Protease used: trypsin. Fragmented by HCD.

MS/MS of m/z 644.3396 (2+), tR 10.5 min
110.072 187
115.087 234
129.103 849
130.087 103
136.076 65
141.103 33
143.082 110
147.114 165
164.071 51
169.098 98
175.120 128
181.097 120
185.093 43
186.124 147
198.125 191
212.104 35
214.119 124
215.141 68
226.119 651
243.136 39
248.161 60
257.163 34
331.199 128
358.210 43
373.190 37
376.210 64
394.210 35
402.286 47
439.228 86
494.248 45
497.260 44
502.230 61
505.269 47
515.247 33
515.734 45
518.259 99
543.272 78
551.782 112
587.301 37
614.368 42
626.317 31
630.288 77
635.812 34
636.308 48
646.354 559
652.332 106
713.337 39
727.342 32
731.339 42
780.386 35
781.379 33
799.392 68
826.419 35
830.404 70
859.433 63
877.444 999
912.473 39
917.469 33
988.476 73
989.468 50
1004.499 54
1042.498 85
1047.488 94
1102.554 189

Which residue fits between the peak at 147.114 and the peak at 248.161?
It works out to 101.047, which fits threonine (T) (residue mass 101.048).

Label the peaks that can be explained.
147.11 y1 +K; 248.16 y2 +T; 505.27 y4 +EQ; 652.33 y5 +F; 780.39 y6 +Q; 877.44 y7 +P; 439.23 y7++; 1102.55 y9 +PQ; 551.78 y9++; 186.12 b2 +GK; 129.10 y1-H2O; 130.09 y1-NH3; 358.21 y3-H2O; 859.43 y7-H2O; 988.48 y8-NH3; 494.25 y8-H2O++; 543.27 y9-NH3++; 169.10 b2-NH3; 394.21 b4-NH3; 373.19 int. PQF; 502.23 int. PQFE; 630.29 int. PQFEQ; 727.34 int. PQPQFE; 731.34 int. PQFEQT

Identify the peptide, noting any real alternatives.
GKPQPQFEQTK
Match confidence: 0.99

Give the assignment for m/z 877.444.
What appears at m/z 877.444 is y7, namely the last 7 residues (PQFEQTK), charge 1+.

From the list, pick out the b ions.
b2.

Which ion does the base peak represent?
m/z: 877.444 | Ion: y7 | Description: the last 7 residues (PQFEQTK), charge 1+